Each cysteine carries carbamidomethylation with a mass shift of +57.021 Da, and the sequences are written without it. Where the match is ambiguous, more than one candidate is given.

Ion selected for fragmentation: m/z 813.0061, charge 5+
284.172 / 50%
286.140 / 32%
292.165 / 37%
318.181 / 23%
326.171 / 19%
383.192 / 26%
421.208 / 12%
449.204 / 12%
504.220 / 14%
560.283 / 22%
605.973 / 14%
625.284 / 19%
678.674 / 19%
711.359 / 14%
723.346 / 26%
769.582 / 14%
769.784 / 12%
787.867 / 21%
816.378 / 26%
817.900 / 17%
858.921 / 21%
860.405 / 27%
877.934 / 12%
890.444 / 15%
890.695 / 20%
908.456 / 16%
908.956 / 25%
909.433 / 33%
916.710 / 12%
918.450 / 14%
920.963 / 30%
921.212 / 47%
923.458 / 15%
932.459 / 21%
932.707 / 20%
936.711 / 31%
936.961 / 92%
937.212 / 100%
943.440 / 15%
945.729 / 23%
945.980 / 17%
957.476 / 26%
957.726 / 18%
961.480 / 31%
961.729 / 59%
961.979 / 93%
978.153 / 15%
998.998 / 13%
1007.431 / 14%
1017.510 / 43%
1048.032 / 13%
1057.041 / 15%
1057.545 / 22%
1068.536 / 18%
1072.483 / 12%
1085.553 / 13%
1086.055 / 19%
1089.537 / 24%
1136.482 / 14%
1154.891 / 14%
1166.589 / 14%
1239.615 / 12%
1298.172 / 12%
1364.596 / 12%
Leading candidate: AFVGEYKPTHYLLDRENPISVGPLDLQ[+0.9840]M[+15.9949]HYFEHK
Confidence: good
PTMs: deamidation on Q27 and oxidation on M28
Calculated monoisotopic mass: 4059.9829 Da
Bonds covered: 15 of 33
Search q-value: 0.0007
Peak assignments: y2 = 284.172 | y4 = 560.283 | y5 = 723.346 | y6 = 860.405 | y7 = 1007.431 | y7++ = 504.220 | y8 = 1136.482 | y9++ = 625.284 | y10 = 1364.596 | y12++ = 787.867 | y13++ = 816.378 | y15++ = 909.433 | y23+++ = 923.458 | y27+++ = 1089.537 | b3 = 318.181 | b17++ = 1017.510 | b17+++ = 678.674 | y7-CH4SO = 943.440 | y8-CH4SO = 1072.483 | b18-H2O++ = 1057.041 | internal VGE = 286.140 | internal PLD = 326.171 | internal GPLD = 383.192 | internal EYK = 421.208 | internal VGEY = 449.204 | b18-H2O++ 13C = 1057.545

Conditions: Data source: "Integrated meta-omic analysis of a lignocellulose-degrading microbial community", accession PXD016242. Experimental condition: organism: SEM1b microbial consortium (Ruminiclostridium thermocellum, Coprothermobacter proteolyticus, Methanothermobacter thermautotrophicus and others); material: cells from culture; medium: spruce cellulose medium; time: 23 h. Digestion: trypsin. Instrument: Q Exactive, HCD.